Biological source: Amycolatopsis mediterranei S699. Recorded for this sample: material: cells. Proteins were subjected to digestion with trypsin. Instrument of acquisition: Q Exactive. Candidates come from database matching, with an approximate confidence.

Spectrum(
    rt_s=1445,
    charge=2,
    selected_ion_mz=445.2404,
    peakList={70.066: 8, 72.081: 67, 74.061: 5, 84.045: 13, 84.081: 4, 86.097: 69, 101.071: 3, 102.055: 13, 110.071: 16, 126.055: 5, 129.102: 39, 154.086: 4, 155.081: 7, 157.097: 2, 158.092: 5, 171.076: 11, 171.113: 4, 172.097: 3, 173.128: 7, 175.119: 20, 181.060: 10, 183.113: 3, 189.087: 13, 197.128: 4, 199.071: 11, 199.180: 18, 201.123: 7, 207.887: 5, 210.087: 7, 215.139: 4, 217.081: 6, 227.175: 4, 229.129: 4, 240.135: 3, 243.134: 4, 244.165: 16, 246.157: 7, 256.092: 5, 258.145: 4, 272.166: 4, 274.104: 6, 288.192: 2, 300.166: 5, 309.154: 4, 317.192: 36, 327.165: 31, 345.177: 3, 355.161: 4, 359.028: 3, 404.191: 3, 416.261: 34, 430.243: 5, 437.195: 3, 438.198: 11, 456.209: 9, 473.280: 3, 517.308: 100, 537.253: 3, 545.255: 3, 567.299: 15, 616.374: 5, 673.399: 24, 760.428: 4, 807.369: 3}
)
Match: ESGVTVAAR [99%]
Modifications: none | Mass error: -0.3 ppm | Share of listed intensity explained: 61% | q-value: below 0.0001 | Neutral mass: 888.466 Da | Residues the ladder does not order: none
Matched peaks: 175.119 is y1, 246.157 is y2, 317.192 is y3, 416.261 is y4, 517.308 is y5, 616.374 is y6, 673.399 is y7, 760.428 is y8, 217.081 is b2, 274.104 is b3, 158.092 is y1-NH3, 229.129 is y2-NH3, 300.166 is y3-NH3, 199.071 is b2-H2O, 256.092 is b3-H2O, 355.161 is b4-H2O, 456.209 is b5-H2O, 102.055 is a1, 189.087 is a2, 129.102 is internal GV-CO, 157.097 is internal GV, 171.113 is internal VA, 173.128 is internal VT-CO, 183.113 is internal VT-H2O, 201.123 is internal VT, 240.135 is internal GVT-H2O, 258.145 is internal GVT, 345.177 is internal SGVT, 72.081 is imm. V, 74.061 is imm. T, 84.045 is imm. E-H2O